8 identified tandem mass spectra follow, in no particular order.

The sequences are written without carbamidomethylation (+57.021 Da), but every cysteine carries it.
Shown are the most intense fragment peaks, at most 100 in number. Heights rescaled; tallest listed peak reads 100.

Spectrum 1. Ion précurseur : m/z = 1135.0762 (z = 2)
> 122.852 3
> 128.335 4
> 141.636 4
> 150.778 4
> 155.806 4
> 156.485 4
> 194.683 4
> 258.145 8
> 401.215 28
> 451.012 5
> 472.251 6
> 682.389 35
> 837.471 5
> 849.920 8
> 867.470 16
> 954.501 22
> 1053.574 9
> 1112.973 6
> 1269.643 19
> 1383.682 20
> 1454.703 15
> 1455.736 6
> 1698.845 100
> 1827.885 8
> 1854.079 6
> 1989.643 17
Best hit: SIGLAEPFANSEVSGQPLAPER (prob. 99%)
Chemical formula: C99H157N27O34; Intensity explained: 76%; Bond coverage: 11 of 21
Peak labels: 401.215 (y(3)), 472.251 (y(4)), 682.389 (y(6)), 867.470 (y(8)), 954.501 (y(9)), 1053.574 (y(10)), 1269.643 (y(12)), 1383.682 (y(13)), 1698.845 (y(16)), 849.920 (y(16)²⁺), 1827.885 (y(17)), 258.145 (b(3))

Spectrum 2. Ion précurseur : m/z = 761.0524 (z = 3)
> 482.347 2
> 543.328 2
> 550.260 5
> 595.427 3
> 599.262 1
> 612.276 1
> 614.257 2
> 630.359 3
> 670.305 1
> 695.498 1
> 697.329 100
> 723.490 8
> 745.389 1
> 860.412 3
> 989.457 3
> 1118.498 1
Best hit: RIIVIQPNNDEEDDSPATVR (prob. 90%)
Chemical formula: C95H157N29O36; Intensity explained: 19%; Bond coverage: 9 of 19
Peak labels: 543.328 (y(5)), 630.359 (y(6)), 745.389 (y(7)), 860.412 (y(8)), 989.457 (y(9)), 1118.498 (y(10)), 482.347 (b(4)), 595.427 (b(5)), 723.490 (b(6)), 695.498 (a(6))

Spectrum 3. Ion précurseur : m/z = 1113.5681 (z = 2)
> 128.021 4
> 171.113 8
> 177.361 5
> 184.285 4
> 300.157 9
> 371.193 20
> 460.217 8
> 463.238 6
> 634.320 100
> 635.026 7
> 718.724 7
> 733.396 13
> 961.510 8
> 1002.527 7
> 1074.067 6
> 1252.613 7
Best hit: AVEAVYDLLQYVEVPADGFK (prob. 90%)
Chemical formula: C104H156N22O32; Intensity explained: 75%; Bond coverage: 7 of 19
Peak labels: 634.320 (y(6)), 733.396 (y(7)), 961.510 (y(9)), 1252.613 (y(11)), 171.113 (b(2)), 300.157 (b(3)), 371.193 (b(4))

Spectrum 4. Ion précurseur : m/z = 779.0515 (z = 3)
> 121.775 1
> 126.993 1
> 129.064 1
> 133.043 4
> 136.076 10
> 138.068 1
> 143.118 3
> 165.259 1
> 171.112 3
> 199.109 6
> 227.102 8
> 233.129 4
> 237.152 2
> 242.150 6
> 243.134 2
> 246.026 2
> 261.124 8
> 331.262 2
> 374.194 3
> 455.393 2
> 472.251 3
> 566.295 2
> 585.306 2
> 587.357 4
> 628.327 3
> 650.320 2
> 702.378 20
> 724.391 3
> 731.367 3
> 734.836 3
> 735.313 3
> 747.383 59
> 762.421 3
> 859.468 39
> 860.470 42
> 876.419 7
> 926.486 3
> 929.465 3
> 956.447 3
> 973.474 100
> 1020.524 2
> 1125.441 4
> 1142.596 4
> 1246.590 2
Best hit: AVLENTLQGYCLPEPYNTPR (prob. 90%)
Chemical formula: C103H159N27O33S; Intensity explained: 62%; Bond coverage: 8 of 19
Peak labels: 650.320 (y(5)), 747.383 (y(6)), 374.194 (y(6)²⁺), 876.419 (y(7)), 973.474 (y(8)), 1246.590 (y(10)), 171.112 (b(2)), 628.327 (b(6)), 926.486 (b(9)), 956.447 (y(8)-NH3), 724.391 (b(7)-NH3), 143.118 (a(2)), 199.109 (internal TP), 227.102 (internal PE), 233.129 (internal PY-CO), 242.150 (internal LQ), 243.134 (internal LE), 261.124 (internal PY), 133.043 (imm C(cam)), 136.076 (imm Y)

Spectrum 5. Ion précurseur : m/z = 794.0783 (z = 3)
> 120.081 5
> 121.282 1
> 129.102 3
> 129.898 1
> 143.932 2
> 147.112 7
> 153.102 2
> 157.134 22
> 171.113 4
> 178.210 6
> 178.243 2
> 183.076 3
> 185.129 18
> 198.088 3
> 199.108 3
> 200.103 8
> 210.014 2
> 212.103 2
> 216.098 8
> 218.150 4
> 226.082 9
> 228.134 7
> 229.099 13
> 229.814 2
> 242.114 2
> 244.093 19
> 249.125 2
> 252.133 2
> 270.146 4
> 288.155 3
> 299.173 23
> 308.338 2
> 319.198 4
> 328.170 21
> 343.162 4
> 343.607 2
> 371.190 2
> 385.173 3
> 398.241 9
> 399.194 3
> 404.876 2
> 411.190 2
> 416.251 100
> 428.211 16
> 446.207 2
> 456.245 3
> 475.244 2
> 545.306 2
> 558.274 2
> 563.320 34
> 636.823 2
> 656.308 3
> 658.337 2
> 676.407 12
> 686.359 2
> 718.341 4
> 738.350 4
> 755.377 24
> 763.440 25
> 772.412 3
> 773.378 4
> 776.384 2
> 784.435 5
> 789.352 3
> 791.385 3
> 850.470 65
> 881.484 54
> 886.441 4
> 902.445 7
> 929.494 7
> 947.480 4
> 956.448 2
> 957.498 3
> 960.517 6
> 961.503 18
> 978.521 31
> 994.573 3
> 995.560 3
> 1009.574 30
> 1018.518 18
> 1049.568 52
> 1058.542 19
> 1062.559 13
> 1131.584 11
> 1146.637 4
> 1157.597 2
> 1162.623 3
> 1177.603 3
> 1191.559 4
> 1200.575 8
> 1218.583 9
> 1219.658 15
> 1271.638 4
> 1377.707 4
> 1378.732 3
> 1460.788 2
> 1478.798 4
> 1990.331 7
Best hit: AINEPMVFTGTGIAQSSLFPTAK (prob. 99%)
Chemical formula: C107H170N26O33S; Intensity explained: 69%; Bond coverage: 18 of 22
Peak labels: 147.112 (y(1)), 218.150 (y(2)), 319.198 (y(3)), 416.251 (y(4)), 563.320 (y(5)), 676.407 (y(6)), 763.440 (y(7)), 850.470 (y(8)), 978.521 (y(9)), 1049.568 (y(10)), 1219.658 (y(12)), 1478.798 (y(15)), 185.129 (b(2)), 299.173 (b(3)), 428.211 (b(4)), 656.308 (b(6)), 755.377 (b(7)), 902.445 (b(8)), 1218.583 (b(12)), 129.102 (y(1)-H2O), 398.241 (y(4)-H2O), 545.306 (y(5)-H2O), 960.517 (y(9)-H2O), 961.503 (y(9)-NH3), 1460.788 (y(15)-H2O), 411.190 (b(4)-NH3), 738.350 (b(7)-NH3), 1200.575 (b(12)-H2O), 157.134 (a(2)), 171.113 (internal GI), 198.088 (internal QS-H2O), 199.108 (internal PT), 200.103 (internal AQ), 216.098 (internal QS), 226.082 (internal NE-H2O), 228.134 (internal IN), 229.099 (internal PM), 244.093 (internal NE), 249.125 (internal FT), 252.133 (internal PTA-H2O), 270.146 (internal PTA), 288.155 (internal SSL), 328.170 (internal PMV), 120.081 (imm F)

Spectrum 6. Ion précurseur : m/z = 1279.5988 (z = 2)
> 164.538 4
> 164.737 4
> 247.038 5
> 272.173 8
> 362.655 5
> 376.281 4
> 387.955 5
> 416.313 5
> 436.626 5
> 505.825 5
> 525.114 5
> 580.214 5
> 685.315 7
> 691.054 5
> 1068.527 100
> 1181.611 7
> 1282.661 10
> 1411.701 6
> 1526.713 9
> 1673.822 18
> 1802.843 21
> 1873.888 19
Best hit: AEAQGDLAEFDETLPLDEEAAAPR (prob. 90%)
Chemical formula: C109H168N28O43; Intensity explained: 78%; Bond coverage: 9 of 23
Peak labels: 272.173 (y(2)), 1068.527 (y(10)), 1181.611 (y(11)), 1282.661 (y(12)), 1411.701 (y(13)), 1526.713 (y(14)), 1673.822 (y(15)), 1802.843 (y(16)), 1873.888 (y(17)), 685.315 (b(7))

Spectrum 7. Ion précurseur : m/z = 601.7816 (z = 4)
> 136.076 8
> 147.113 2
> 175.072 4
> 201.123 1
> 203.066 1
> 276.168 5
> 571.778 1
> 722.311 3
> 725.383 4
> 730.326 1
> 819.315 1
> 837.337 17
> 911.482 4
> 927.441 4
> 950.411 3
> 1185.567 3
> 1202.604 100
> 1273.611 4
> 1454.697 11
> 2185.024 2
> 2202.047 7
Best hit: DSYRAEDLYENHSVYSSQIK (prob. 90%)
Chemical formula: C104H154N28O38; Intensity explained: 35%; Bond coverage: 7 of 19
Peak labels: 147.113 (y(1)), 725.383 (y(6)), 911.482 (y(8)), 1454.697 (y(12)), 2202.047 (y(18)), 203.066 (b(2)), 722.311 (b(6)), 837.337 (b(7)), 1273.611 (y(11)-H2O), 2185.024 (y(18)-NH3), 175.072 (a(2)), 136.076 (imm Y)

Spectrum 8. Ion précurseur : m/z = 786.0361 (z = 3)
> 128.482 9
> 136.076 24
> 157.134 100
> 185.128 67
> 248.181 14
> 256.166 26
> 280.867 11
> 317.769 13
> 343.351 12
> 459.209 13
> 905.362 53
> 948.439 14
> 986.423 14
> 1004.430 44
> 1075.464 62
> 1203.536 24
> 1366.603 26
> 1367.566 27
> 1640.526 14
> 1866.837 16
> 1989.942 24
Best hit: AIAYSLEELYQAVENMCSHK (prob. 90%)
Chemical formula: C102H158N26O34S2; Intensity explained: 75%; Bond coverage: 7 of 19
Peak labels: 905.362 (y(7)), 1004.430 (y(8)), 1075.464 (y(9)), 1203.536 (y(10)), 1366.603 (y(11)), 185.128 (b(2)), 256.166 (b(3)), 986.423 (y(8)-H2O), 157.134 (a(2)), 459.209 (internal SLEE), 136.076 (imm Y)

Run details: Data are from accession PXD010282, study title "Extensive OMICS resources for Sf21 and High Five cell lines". Species in the dataset: Spodoptera frugiperda and Trichoplusia ni. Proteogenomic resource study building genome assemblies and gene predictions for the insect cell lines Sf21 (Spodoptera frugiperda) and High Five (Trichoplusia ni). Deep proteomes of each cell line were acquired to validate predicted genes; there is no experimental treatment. Digestion: trypsin. Multiply charged fragments may be listed at their singly charged m/z, since the data were charge-deconvoluted.